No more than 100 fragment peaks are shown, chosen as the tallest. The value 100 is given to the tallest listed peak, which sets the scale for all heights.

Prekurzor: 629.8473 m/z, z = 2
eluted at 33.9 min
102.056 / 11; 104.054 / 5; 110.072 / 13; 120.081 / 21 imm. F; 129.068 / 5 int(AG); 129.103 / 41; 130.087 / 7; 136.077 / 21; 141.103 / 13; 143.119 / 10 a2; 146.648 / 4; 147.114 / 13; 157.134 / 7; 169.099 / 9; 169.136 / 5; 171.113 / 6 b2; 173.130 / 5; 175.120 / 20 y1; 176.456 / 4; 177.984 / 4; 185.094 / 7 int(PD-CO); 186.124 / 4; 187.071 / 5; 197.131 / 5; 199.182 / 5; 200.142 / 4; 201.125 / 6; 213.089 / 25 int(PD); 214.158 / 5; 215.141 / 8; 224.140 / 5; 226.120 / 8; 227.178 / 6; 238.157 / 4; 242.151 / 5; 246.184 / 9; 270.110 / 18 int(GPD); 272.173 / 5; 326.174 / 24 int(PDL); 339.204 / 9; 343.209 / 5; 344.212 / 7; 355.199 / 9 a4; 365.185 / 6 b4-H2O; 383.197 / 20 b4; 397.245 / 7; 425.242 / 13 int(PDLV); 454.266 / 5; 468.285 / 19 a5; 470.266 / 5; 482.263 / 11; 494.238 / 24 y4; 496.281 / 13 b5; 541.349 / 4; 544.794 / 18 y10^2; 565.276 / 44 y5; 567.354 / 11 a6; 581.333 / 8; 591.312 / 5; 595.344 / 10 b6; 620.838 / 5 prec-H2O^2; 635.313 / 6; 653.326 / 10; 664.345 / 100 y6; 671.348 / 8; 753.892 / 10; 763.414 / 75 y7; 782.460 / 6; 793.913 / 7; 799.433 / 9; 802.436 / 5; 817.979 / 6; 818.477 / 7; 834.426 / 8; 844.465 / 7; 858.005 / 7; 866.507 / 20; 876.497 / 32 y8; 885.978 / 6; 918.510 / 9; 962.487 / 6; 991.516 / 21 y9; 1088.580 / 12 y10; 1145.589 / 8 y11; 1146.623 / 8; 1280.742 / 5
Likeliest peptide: LGPDLVVAGFDR
Match confidence: almost certain, 99%
Share of listed intensity explained: 55% | Bonds covered: 9 of 11 | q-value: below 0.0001 | From protein: Oxidoreductase (C3Y92_10630, A0A4V0YQV8) | Position in protein: 583-594 | Precursor neutral mass: 1257.680 Da | Order not shown by the fragments: G9-D11

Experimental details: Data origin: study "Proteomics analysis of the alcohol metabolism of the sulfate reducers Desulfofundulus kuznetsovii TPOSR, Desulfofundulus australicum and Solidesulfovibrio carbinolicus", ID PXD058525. The sample: material: cells; genotype: wild type; treatment: electron donor: methanol; dose: 20 mM; medium: sulfate basal medium with cobalt and vitamin B12; time: mid-exponential phase. Protein digestion was performed with trypsin. Peptides were fragmented with HCD and the spectra were recorded on Orbitrap Exploris 480.